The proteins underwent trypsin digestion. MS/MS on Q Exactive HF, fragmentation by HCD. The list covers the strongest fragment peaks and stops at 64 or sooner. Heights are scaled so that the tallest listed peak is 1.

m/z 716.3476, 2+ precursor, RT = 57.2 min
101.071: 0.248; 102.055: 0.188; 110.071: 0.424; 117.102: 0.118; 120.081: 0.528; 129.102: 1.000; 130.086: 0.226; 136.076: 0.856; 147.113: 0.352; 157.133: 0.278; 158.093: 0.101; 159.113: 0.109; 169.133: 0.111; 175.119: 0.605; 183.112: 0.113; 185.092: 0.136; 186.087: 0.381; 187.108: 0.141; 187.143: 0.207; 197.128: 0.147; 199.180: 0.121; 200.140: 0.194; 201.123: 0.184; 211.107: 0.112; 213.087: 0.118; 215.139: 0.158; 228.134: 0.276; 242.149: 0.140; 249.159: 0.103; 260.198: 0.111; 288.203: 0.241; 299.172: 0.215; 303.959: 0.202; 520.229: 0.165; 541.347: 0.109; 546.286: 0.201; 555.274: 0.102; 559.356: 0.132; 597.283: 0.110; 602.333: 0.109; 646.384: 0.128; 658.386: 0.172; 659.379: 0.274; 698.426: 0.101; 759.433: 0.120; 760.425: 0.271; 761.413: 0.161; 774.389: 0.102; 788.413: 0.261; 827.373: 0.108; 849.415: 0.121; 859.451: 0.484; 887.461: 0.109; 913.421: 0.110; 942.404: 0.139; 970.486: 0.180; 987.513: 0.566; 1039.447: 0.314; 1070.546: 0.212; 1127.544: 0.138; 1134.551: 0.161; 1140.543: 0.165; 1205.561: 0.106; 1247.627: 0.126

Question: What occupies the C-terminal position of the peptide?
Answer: It is lysine (K).

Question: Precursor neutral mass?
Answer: 1430.681 Da; that is (m/z − 1.00728) times 2.

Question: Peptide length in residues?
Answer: 13 residues in total.

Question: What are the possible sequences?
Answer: LDESQAELEAAQK (confidence 90%)

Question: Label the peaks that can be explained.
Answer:
* 101.071 = imm(Q)
* 102.055 = imm(E)
* 129.102 = y1-H2O
* 130.086 = y1-NH3
* 147.113 = y1
* 201.123 = a2
* 211.107 = b2-H2O
* 546.286 = y5
* 659.379 = y6
* 788.413 = y7
* 859.451 = y8
* 970.486 = y9-NH3
* 987.513 = y9